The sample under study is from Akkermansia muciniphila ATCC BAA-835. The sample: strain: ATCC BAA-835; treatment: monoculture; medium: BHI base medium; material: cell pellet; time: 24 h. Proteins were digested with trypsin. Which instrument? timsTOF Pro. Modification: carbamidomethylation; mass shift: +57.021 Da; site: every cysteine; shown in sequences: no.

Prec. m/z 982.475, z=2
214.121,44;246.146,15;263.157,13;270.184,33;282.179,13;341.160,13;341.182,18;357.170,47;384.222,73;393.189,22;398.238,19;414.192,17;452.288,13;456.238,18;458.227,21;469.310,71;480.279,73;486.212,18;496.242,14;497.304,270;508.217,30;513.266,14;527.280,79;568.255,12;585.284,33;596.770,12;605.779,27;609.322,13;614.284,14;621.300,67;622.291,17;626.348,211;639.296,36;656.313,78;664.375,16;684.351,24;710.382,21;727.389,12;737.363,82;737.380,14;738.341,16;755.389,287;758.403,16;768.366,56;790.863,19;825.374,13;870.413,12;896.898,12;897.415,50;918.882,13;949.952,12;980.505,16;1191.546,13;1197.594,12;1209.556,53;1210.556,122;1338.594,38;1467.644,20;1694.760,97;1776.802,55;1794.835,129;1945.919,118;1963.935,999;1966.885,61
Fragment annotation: y3 = 393.189, y4 = 508.217, y5 = 621.300, y6 = 768.366, y10 = 1209.556, y11 = 1338.594, y12 = 1467.644, y13++ = 790.863, y14 = 1694.760, y15++ = 897.415, b3 = 270.184, b4 = 384.222, b5 = 497.304, b6 = 626.348, b7 = 755.389, b9 = 980.505, y10-H2O = 1191.546, y10-NH3++ = 596.770, y15-NH3 = 1776.802, b5-NH3 = 480.279, b6-NH3 = 609.322, b7-H2O = 737.380, a5 = 469.310, prec = 1963.935
Possible peptides:
1. AVVNIEEPQDTFLDMSR (99%)
Molecular formula: C84H134N22O30S
Intensity explained: 67%
Backbone bonds with an ion: 11 of 16
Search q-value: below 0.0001
Source protein: Beta-galactosidase (Amuc_0771, B2UQ71)
Residues: 553-569
Precursor neutral mass: 1962.935 Da